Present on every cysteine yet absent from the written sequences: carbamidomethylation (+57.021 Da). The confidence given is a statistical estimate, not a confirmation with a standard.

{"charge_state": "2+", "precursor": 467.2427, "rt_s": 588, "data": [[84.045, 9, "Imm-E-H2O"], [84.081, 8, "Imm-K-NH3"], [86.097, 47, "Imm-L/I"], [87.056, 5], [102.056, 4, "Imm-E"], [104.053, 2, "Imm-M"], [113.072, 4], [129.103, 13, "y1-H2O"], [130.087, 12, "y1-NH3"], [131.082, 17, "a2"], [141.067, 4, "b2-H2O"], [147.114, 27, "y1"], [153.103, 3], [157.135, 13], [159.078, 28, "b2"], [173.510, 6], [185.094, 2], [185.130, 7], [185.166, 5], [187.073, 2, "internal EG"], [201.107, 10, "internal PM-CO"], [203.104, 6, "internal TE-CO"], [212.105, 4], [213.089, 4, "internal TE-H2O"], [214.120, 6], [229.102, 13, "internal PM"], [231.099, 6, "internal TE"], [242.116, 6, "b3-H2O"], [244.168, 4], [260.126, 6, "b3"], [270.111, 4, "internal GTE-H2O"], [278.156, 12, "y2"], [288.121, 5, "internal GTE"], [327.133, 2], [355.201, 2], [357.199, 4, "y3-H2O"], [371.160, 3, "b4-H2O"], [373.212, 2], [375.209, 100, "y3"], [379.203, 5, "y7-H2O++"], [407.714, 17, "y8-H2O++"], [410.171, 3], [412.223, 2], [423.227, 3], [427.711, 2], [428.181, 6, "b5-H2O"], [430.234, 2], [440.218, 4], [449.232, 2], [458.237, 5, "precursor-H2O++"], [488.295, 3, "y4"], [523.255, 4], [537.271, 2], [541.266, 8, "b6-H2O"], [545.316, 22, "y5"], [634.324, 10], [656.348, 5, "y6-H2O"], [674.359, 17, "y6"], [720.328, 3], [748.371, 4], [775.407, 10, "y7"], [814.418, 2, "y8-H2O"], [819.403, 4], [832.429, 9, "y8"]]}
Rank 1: TGTEGIPMK
Certainty: 99%
Molecular formula: C39H68N10O14S; Theoretical neutral mass: 932.4637 Da; Error: +7.6 ppm; Share of listed intensity explained: 80%; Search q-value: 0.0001; From protein: Acetyl-coenzyme A synthetase 2 (ACS2, P52910); Protein positions: 236-244; Observed mass: 932.471 Da

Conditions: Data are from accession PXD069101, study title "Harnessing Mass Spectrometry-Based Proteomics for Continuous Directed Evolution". Sample from Saccharomyces cerevisiae. Conditions of this sample: method: nano C18 LC, Orbitrap Fusion DDA, label-free. The protease used was trypsin. Peptides were fragmented with HCD.